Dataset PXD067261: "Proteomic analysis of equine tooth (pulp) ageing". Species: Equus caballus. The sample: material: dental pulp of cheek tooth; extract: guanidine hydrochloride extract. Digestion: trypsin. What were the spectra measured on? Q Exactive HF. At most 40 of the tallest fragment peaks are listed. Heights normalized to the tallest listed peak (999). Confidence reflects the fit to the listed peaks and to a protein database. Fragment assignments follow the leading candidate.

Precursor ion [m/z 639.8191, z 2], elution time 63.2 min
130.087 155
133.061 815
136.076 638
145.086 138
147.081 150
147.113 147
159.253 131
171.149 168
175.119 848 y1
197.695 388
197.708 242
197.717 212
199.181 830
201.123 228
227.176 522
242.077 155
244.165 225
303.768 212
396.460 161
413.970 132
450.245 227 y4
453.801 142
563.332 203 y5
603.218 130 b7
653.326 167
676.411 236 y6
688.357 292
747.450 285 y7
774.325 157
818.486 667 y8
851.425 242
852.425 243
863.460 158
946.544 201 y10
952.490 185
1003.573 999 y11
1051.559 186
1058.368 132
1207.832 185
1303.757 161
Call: DC[Carbamidomethyl]GGAAAILGAFR (very high)
PTMs: carbamidomethylation on C2; Calculated mass: 1277.6187 Da; Precursor mass error: +3.9 ppm; Share of listed intensity explained: 32%; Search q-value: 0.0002; Stretches of unproven order: D1-C2, G4-A5, G10-F12